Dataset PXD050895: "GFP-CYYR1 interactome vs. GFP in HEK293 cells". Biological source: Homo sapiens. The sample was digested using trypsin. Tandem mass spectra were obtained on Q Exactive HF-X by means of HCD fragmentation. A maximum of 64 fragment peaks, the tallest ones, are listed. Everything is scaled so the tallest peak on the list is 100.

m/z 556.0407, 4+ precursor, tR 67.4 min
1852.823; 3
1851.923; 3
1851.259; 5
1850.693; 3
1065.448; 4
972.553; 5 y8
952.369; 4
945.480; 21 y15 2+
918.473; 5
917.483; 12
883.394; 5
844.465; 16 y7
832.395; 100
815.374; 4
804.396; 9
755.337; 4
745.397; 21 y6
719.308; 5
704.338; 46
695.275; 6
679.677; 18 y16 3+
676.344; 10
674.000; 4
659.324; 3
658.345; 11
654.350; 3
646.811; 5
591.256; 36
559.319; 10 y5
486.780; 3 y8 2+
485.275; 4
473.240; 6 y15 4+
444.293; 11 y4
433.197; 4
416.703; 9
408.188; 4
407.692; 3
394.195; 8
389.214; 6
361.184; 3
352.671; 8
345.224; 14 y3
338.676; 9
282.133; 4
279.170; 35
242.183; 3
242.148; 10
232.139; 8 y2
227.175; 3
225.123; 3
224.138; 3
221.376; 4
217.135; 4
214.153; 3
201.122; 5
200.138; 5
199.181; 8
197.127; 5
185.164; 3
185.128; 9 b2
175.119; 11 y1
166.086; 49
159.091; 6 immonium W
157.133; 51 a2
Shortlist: {"AIFRM(ox)EDEQLKVWDVIGR": "confident"}
Mods: oxidation on M5
Elemental formula: C99H157N27O29S
Calculated monoisotopic mass: 2220.1361 Da
Mass error: -1.1 ppm
Intensity explained: 30%
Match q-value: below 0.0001
Source protein: Copper chaperone for superoxide dismutase (CCS, O14618)
Residues: 179-196
Taxon: Homo sapiens
Precursor neutral mass: 2220.134 Da